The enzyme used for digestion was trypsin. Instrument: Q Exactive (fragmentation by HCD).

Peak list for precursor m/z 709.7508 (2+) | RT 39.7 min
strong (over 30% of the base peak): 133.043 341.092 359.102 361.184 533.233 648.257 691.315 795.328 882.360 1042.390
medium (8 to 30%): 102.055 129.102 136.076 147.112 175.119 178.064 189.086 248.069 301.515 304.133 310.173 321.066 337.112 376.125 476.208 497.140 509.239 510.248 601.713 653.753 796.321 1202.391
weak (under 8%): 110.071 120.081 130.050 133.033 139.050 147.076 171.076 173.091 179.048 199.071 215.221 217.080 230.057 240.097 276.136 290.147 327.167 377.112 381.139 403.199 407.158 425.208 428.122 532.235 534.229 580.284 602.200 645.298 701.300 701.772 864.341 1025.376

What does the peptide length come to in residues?
12 residues long.

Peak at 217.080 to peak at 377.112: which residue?
The difference is 160.032, which corresponds to cysteine (C) with carbamidomethylation, residue mass 160.031.

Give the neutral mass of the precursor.
Evaluating 2 × (m/z − 1.00728) gives 1417.487 Da.

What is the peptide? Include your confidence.
* ESC[Carbamidomethyl]C[Carbamidomethyl]SFDGDADR (confidence 99%)

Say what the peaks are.
a1	102.055
imm(F)	120.081
imm(C(cam))	133.043
y1	175.119
a2	189.086
b2-18	199.071
b2	217.080
int. SC[Carbamidomethyl]	248.069
y2	290.147
int. C[Carbamidomethyl]C[Carbamidomethyl]	321.066
b3-18	359.102
y3	361.184
b3	377.112
int. SFDG	407.158
y4	476.208
y5	533.233
y10(2+)	601.713
y6	648.257
y7	795.328
y8-18	864.341
y8	882.360
y9-17	1025.376
y9	1042.390

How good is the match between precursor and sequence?
The deviation from the calculated m/z of 709.7510 is -0.3 ppm.